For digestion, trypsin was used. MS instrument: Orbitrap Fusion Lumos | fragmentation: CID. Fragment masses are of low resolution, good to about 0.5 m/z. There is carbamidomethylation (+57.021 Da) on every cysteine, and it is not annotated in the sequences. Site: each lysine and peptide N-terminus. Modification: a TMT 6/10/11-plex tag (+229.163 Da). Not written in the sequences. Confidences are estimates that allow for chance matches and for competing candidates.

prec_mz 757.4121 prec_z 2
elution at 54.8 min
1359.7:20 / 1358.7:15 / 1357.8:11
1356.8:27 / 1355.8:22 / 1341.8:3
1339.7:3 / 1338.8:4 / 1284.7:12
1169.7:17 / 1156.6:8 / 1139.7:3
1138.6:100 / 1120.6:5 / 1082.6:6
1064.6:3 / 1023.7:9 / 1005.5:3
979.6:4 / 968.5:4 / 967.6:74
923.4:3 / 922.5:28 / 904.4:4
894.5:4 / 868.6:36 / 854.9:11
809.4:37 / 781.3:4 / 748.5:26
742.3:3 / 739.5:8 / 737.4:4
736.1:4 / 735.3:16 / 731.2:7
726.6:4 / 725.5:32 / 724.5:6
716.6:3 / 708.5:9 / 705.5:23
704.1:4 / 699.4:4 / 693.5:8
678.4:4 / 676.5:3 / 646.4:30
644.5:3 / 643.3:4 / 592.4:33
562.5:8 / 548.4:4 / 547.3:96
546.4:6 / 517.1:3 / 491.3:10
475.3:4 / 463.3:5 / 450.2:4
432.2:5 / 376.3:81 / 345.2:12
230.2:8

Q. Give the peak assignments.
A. 376.3 y1, 491.3 y2, 592.4 y3, 705.5 y4, 868.6 y5, 967.6 y6, 1082.6 y7, 1169.7 y8, 345.2 b1, 432.2 b2, 547.3 b3, 646.4 b4, 809.4 b5, 922.5 b6, 1023.7 b7, 1138.6 b8, 1064.6 y7-H2O, 1005.5 b7-H2O, 1120.6 b8-H2O, 894.5 a6, 748.5 p-H2O(2+), 548.4 b3+i, 923.4 b6+i, 968.5 y6+i, 1139.7 b8+i

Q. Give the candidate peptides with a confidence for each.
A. DSDVYITDK
How sure: 0.99
Lower-ranked matches: none

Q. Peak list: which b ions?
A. b1, b2, b3, b4, b5, b6, b7 and b8.

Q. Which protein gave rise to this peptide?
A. T cell receptor alpha chain constant (TRAC, P01848), residues 38 to 46 (other genes whose proteins hold it: 1).

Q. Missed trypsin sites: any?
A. Count: 0.

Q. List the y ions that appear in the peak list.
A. y1, y2, y3, y4, y5, y6, y7 and y8.